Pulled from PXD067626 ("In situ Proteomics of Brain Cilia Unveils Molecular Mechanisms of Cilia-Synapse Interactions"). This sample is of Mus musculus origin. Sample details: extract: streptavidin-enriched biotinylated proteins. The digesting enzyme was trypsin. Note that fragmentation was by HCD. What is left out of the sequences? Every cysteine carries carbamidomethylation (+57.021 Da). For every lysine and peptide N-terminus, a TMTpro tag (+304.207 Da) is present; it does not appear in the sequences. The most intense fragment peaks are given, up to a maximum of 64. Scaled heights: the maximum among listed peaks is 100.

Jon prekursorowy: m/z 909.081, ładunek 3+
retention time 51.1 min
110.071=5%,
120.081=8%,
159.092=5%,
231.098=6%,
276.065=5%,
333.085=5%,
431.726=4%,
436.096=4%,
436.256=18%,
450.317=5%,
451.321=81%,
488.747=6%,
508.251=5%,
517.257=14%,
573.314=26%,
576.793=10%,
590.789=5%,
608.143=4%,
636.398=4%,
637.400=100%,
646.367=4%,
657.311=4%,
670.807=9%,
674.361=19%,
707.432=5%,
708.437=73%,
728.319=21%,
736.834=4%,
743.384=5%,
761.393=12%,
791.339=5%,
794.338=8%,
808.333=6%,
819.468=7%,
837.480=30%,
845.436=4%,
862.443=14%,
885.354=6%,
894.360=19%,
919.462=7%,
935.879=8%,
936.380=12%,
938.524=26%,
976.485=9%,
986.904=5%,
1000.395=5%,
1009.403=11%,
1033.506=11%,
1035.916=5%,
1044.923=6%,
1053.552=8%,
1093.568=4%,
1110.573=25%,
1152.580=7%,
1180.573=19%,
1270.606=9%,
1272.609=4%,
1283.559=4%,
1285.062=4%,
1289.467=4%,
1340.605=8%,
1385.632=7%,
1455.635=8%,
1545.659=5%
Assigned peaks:
451.321 → y1
637.400 → y2
708.437 → y3
837.480 → y4
938.524 → y5
1053.552 → y6
1110.573 → y7
1270.606 → y8
1385.632 → y9
1545.659 → y10
436.256 → b1
573.314 → b2
674.361 → b3
761.393 → b4
862.443 → b5
431.726 → b5²⁺
919.462 → b6
976.485 → b7
488.747 → b7²⁺
1033.506 → b8
517.257 → b8²⁺
1180.573 → b9
590.789 → b9²⁺
1340.605 → b10
670.807 → b10²⁺
1455.635 → b11
728.319 → b11²⁺
808.333 → b12²⁺
894.360 → b14²⁺
1009.403 → b16²⁺
1044.923 → b17²⁺
819.468 → y4-H2O
743.384 → b4-H2O
508.251 → b8-H2O²⁺
885.354 → b14-H2O²⁺
935.879 → b15-H2O²⁺
1000.395 → b16-H2O²⁺
1035.916 → b17-H2O²⁺
646.367 → a3
1152.580 → a9
231.098 → internal TE
276.065 → internal CD
333.085 → internal DCG
436.096 → internal CDC
110.071 → imm H
120.081 → imm F
159.092 → imm W
936.380 → b15-H2O²⁺ M+1
Assignment: MHTSTGGGFCDCGDTEAWK - very high, 99%
Modified residues: only the fixed ones; Theoretical neutral mass: 2724.2228 Da; Backbone bonds with an ion: 18 of 18; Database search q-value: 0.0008